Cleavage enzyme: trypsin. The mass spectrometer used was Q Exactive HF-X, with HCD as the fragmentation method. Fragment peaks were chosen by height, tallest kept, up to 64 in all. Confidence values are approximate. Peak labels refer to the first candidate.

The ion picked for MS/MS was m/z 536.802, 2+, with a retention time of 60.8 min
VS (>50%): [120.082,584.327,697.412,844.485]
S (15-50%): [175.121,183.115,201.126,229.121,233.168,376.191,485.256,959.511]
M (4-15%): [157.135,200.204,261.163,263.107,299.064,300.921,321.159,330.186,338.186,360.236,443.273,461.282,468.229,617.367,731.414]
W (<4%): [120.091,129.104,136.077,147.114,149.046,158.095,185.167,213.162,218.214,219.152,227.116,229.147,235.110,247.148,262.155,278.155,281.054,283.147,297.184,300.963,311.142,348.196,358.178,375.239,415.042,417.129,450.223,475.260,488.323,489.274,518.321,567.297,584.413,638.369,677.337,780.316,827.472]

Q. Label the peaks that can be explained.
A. imm. F (120.08); imm. Y (136.08); y1-NH3 (158.10); y1 (175.12); internal LV-CO (185.17); a2 (201.13); internal LV (213.16); internal VF-CO (219.15); b2 (229.12); internal FL-CO (233.17); internal DF-CO (235.11); internal VF (247.15); internal FL (261.16); internal DF (263.11); internal FY-CO (283.15); internal FY (311.14); y2-NH3 (321.16); y2 (338.19); a3 (348.20); b3-H2O (358.18); internal FLV (360.24); b3 (376.19); a4 (461.28); y3-NH3 (468.23); internal DFLV (475.26); y3 (485.26); b4 (489.27); y4-NH3 (567.30); y4 (584.33); y5 (697.41); y6 (844.49); y7 (959.51)

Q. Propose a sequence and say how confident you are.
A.
* LDFLVFYR (secure)

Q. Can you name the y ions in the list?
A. y1, y2, y3, y4, y5, y6 and y7.

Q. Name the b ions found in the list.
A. b2, b3 and b4.

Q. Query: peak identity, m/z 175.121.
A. The peak at m/z 175.121 is the ion y1, which here means the last residue (R), charge 1+.

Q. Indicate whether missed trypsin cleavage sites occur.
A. It has none.